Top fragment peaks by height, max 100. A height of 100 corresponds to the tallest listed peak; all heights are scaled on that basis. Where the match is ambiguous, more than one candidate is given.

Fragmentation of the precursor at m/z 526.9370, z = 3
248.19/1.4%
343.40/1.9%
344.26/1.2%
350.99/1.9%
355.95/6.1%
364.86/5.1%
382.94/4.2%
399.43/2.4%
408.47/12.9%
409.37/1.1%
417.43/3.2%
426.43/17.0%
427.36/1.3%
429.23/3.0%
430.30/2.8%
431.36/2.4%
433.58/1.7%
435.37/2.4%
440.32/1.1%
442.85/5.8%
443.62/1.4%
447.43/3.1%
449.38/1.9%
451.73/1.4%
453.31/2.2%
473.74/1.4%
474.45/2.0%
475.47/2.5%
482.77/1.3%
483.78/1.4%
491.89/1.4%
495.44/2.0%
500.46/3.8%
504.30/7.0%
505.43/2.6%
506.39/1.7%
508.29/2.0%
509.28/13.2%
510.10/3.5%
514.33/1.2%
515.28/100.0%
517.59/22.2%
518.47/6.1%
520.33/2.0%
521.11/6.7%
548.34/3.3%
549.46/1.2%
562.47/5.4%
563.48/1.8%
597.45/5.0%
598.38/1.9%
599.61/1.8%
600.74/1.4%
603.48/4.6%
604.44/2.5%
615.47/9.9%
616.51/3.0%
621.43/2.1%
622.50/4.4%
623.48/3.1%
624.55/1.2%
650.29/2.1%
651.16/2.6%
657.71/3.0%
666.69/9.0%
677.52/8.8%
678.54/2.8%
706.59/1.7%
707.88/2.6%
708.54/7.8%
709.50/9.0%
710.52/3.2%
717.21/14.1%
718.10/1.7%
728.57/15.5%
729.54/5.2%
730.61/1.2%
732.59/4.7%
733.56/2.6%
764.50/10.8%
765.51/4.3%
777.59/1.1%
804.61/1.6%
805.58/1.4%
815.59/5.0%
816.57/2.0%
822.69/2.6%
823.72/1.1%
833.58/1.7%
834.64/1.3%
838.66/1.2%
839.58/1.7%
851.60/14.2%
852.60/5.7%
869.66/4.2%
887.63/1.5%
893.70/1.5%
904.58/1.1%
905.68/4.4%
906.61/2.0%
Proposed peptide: RLEESLSSDSNLTK
How sure: high, 99%
PTMs: none | Elemental formula: C64H111N19O27 | Precursor mass error: -0.3 ppm | Explained intensity: 40% | Bond coverage: 8 of 13 | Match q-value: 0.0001 | Precursor neutral mass: 1577.789 Da | Order taken from the database: R1-S5, N11-L12
Explained peaks:
382.94 → y7 2+
408.47 → b7 2+
426.43 → y8 2+
475.47 → y4
509.28 → b9 2+
517.59 → y10-H2O 2+
562.47 → y5
563.48 → y5 iso1
597.45 → b5-H2O
598.38 → b5-H2O iso1
615.47 → b5
616.51 → b5 iso1
666.69 → b12 2+
677.52 → y6
678.54 → y6 iso1
717.21 → b13 2+
728.57 → b6
729.54 → b6 iso1
764.50 → y7
765.51 → y7 iso1
815.59 → b7
816.57 → b7 iso1
851.60 → y8
852.60 → y8 iso1

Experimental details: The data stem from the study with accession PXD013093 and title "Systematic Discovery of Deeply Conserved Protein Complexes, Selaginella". The sample derives from Selaginella moellendorffii. Sample details: run type: fraction series; material: green tissue; extract: native protein extract, size exclusion chromatography; fraction: SEC fraction 26. Peptides were produced with trypsin as the protease. The peptides were measured on Orbitrap Fusion Lumos. Fragment m/z values are accurate only to about 0.5.